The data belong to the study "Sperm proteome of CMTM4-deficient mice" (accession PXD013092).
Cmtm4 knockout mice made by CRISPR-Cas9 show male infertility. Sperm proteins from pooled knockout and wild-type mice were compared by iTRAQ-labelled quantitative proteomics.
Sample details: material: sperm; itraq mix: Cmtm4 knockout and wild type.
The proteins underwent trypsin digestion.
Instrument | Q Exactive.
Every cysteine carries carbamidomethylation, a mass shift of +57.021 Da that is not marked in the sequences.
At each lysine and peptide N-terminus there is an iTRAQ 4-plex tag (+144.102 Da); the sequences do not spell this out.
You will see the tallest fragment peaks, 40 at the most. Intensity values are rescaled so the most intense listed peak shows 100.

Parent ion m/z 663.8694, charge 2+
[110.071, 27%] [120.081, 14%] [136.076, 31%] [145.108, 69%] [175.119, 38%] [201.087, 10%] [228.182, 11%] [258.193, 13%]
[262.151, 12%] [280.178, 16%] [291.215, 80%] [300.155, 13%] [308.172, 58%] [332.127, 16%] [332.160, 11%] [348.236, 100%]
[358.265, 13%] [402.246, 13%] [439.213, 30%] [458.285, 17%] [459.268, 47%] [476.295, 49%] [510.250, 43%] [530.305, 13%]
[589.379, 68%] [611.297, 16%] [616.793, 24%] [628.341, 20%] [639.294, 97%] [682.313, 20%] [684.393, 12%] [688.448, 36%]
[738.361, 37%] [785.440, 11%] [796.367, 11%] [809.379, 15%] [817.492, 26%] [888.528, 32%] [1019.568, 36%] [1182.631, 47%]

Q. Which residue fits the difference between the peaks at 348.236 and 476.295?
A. gap=128.059; residue=glutamine (Q); residue mass=128.059

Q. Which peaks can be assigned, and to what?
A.
291.22  y1+
348.24  y2+
476.30  y3+
589.38  y4+
688.45  y5+
817.49  y6+
888.53  y7+
1019.57  y8+
308.17  b1+
439.21  b2+
510.25  b3+
639.29  b4+
738.36  b5+
458.29  y3-H2O+
459.27  y3-NH3+
280.18  a1+
611.30  a4+
201.09  AE internal
300.16  AEV internal
332.13  MAE internal
136.08  immonium Y
145.11  cleaved tag

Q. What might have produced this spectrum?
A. {"YMAEVLQGK": 0.99}

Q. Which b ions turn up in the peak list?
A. b1, b2, b3, b4 and b5.

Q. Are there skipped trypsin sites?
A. It has none.

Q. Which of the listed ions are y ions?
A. y1, y2, y3, y4, y5, y6, y7 and y8.

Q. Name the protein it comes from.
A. B box and SPRY domain-containing protein (Bspry, Q80YW5), residues 135 to 143.